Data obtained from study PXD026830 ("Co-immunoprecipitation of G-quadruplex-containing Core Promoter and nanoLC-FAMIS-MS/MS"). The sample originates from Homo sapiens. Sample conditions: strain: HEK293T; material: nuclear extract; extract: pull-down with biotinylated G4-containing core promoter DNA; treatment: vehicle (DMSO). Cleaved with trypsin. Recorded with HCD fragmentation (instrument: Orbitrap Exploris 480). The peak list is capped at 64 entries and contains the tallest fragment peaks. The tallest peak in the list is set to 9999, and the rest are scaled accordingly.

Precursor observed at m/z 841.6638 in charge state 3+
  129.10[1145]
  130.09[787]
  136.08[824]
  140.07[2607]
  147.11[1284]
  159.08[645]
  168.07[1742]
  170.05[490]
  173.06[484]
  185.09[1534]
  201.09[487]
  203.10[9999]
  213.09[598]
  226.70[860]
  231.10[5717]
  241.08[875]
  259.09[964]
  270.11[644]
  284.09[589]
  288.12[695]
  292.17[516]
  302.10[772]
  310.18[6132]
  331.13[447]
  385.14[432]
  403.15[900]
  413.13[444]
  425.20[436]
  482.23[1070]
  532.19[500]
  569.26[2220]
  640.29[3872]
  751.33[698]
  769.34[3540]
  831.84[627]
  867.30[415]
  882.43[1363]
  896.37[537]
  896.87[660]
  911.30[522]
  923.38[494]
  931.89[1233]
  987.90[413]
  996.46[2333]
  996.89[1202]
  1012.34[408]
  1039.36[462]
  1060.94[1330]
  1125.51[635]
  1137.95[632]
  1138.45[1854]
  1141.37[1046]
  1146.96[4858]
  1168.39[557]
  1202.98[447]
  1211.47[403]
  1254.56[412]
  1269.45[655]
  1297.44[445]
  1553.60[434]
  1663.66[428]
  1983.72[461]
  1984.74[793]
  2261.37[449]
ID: TEGDEEAEEEQEENLEASGDYK + a sodium ion in place of a proton (+21.982 Da) (site open) (90%)
Species: Homo sapiens | Neutral mass: 2521.970 Da
Interpreted peaks: 129.10: y1-H2O, 130.09: y1-NH3, 136.08: Y immonium, 147.11: y1, 159.08: int(AS), 173.06: int(GD), 201.09: int(EA), 203.10: a2, 213.09: b2-H2O, 231.10: b2, 241.08: int(EE-H2O), 259.09: int(EE), 270.11: b3-H2O, 284.09: int(EGD-H2O), 288.12: b3, 292.17: y2-H2O, 302.10: int(EGD), 310.18: y2, 331.13: int(ASGD), 385.14: b4-H2O, 403.15: b4, 425.20: y3, 482.23: y4, 532.19: b5, 569.26: y5, 640.29: y6, 751.33: y7-H2O, 769.34: y7, 831.84: y14 2+, 882.43: y8, 896.37: y15 2+, 896.87: y15 2+ iso1, 923.38: y16-NH3 2+, 931.89: y16 2+, 987.90: y17-NH3 2+, 996.46: y9, 1060.94: y18 2+, 1125.51: y10, 1137.95: y20-H2O 2+, 1138.45: y20-NH3 2+, 1141.37: b10, 1146.96: y20 2+, 1211.47: y21 2+, 1254.56: y11, 1269.45: b11